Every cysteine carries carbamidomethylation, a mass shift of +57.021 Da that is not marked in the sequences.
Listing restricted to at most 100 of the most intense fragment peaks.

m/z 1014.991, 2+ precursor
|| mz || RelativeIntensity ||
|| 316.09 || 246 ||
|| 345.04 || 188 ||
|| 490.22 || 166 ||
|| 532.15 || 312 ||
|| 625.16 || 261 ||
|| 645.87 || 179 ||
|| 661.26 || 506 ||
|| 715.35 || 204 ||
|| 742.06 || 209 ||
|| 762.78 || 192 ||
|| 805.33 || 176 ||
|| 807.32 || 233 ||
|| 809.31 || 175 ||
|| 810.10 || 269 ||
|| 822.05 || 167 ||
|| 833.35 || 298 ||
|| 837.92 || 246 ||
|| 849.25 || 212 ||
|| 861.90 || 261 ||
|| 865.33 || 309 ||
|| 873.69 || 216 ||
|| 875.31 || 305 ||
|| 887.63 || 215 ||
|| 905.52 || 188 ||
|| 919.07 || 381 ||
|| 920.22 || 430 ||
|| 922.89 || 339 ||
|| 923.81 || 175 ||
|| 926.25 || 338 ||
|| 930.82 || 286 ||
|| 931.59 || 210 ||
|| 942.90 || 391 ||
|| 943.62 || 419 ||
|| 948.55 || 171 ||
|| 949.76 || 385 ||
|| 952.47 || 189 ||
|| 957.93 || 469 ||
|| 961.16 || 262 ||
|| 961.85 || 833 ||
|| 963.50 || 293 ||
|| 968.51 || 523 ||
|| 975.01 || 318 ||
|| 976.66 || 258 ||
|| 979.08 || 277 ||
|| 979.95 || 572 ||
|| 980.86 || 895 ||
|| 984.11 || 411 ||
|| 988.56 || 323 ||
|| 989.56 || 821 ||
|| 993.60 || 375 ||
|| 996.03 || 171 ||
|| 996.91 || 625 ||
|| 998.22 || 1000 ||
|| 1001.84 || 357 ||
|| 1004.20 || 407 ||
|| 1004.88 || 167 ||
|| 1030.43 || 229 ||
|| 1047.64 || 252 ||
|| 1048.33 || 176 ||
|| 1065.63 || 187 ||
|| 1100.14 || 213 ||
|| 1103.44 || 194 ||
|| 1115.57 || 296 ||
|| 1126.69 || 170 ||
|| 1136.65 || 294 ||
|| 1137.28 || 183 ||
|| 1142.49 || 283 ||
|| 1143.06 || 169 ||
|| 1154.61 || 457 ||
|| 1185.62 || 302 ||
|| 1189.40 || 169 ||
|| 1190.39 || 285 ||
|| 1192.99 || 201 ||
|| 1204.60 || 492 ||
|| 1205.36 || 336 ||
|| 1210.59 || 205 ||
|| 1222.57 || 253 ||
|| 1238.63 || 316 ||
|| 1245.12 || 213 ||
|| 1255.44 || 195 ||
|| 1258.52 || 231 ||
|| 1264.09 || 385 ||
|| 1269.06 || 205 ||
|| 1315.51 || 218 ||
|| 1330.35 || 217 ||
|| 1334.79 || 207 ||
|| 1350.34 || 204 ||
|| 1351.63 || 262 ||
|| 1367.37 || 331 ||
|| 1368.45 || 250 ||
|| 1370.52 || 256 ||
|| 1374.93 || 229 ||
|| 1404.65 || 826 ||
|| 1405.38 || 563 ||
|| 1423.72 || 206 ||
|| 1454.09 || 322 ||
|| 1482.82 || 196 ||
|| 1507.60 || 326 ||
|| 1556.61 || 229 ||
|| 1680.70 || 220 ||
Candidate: ANYYIAETDLTIEELDR (99%)
Modifications: none
Chemical formula: C89H137N21O33
Calculated monoisotopic mass: 2027.9688 Da
Explained intensity: 19%
Bond coverage: 11 of 16
Neutral mass: 2027.967 Da
Fragment matches:
ion	m/z
y4	532.15
y5	661.26
y7	875.31
y8	988.56
y9	1103.44
y10	1204.60
y12	1404.65
y14	1680.70
y15++	922.89
y16++	979.95
b5	625.16
b8	926.25
b10	1154.61
b11	1255.44
b7-H2O	807.32
b12-NH3	1351.63

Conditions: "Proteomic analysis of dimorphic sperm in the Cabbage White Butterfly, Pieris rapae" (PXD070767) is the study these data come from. Biological source: Pieris rapae rapae. Sample conditions: health: wild-caught adult male. Digestion enzyme: trypsin. Mass spectrometer Orbitrap Fusion Lumos, fragmentation CID. Low-resolution MS/MS; allow 0.5 m/z on fragment masses.